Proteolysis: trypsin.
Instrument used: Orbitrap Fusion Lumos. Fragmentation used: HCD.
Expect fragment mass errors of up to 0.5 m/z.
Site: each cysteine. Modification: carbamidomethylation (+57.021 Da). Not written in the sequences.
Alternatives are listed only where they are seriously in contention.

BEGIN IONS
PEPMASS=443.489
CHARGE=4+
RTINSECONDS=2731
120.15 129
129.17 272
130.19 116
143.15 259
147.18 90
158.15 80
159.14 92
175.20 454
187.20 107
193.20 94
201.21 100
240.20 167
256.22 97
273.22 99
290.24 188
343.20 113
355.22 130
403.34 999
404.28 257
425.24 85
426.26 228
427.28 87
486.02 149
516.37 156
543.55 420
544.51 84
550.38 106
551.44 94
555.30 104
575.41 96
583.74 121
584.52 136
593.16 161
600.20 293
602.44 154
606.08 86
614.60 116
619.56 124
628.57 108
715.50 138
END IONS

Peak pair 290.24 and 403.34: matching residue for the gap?
The gap comes to 113.10. The residue that fits is leucine or isoleucine (L/I), residue mass 113.08.

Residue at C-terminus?
Arginine, written R.

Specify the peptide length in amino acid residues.
It contains 15 residues.

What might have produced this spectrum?
EKDAEIDRLNAILDR
P(correct): 99%

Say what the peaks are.
158.15 -> y(1)-NH3, 175.20 -> y(1), 187.20 -> b(3) 2+, 240.20 -> b(2)-H2O, 273.22 -> y(2)-NH3, 290.24 -> y(2), 355.22 -> b(3)-H2O, 403.34 -> y(3), 404.28 -> y(3) 13C, 426.26 -> b(4)-H2O, 427.28 -> b(4)-H2O 13C, 486.02 -> y(8) 2+, 516.37 -> y(4), 543.55 -> y(9) 2+, 555.30 -> b(5)-H2O, 593.16 -> b(10) 2+, 600.20 -> y(10) 2+, 619.56 -> b(11)-H2O 2+, 628.57 -> b(11) 2+

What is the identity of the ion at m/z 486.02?
Ion y(8) 2+ is the peak at m/z 486.02: the last 8 residues (RLNAILDR), charge 2+.

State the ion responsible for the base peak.
Ion: y(3). m/z: 403.34. Corresponds to the last 3 residues (LDR), charge 1+.

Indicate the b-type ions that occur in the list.
b3, b10 and b11.

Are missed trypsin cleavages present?
Yes; the enzyme missed 2, after K2 and R8.